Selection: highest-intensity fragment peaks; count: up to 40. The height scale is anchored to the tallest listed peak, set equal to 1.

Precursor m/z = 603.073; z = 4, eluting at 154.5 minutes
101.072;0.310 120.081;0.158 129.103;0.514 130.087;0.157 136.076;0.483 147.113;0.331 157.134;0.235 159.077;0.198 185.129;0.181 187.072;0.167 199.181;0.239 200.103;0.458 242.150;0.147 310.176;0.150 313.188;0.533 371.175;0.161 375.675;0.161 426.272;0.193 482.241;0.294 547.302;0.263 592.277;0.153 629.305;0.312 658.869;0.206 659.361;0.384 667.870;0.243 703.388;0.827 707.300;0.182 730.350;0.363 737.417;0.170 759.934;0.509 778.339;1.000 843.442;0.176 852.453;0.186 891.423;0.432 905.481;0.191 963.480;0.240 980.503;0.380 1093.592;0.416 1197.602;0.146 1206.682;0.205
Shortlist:
1. GEYKDNALLAQLIQDKLDAYK: 0.99
PTMs: none | Theoretical neutral mass: 2408.2587 Da | Cleavages seen: 13 of 20 | From protein: Syntaxin-binding protein 1 (STXBP1, P61764) | Taxon: Homo sapiens | Observed mass: 2408.263 Da | Order not fixed by the main ion series: G1-E2, Y3-N6, K16-A19
Annotation:
101.072;0.310(Imm-Q) 120.081;0.158(unknown) 129.103;0.514(y1-H2O) 130.087;0.157(y1-NH3) 136.076;0.483(Imm-Y) 147.113;0.331(y1) 157.134;0.235(int. AL-CO) 159.077;0.198(a2) 185.129;0.181(int. AL) 187.072;0.167(b2) 199.181;0.239(unknown) 200.103;0.458(int. AQ) 242.150;0.147(int. QL) 310.176;0.150(y2) 313.188;0.533(int. LAQ) 371.175;0.161(unknown) 375.675;0.161(unknown) 426.272;0.193(int. LLAQ) 482.241;0.294(y8-NH3 2+) 547.302;0.263(y9 2+) 592.277;0.153(unknown) 629.305;0.312(unknown) 658.869;0.206(y11-H2O 2+) 659.361;0.384(y11-NH3 2+) 667.870;0.243(y11 2+) 703.388;0.827(y12 2+) 707.300;0.182(b6) 730.350;0.363(unknown) 737.417;0.170(y6) 759.934;0.509(y13 2+) 778.339;1.000(b7) 843.442;0.176(unknown) 852.453;0.186(y7) 891.423;0.432(b8) 905.481;0.191(unknown) 963.480;0.240(y8-NH3) 980.503;0.380(y8) 1093.592;0.416(y9) 1197.602;0.146(unknown) 1206.682;0.205(y10)
Looks chimeric with: C(cam)PLLKPWALTFSYGR (3+), giving 371.18 b3, 629.31 y5, 730.35 y6, 843.44 y7, 1197.60 y10

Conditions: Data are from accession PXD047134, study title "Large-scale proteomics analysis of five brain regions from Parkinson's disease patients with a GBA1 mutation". Organism: Homo sapiens. Conditions of this sample: material: brain tissue; clinical group: idiopathic Parkinson's disease. Digestion was done with trypsin. The instrument was Q Exactive HF, and the fragmentation method was HCD.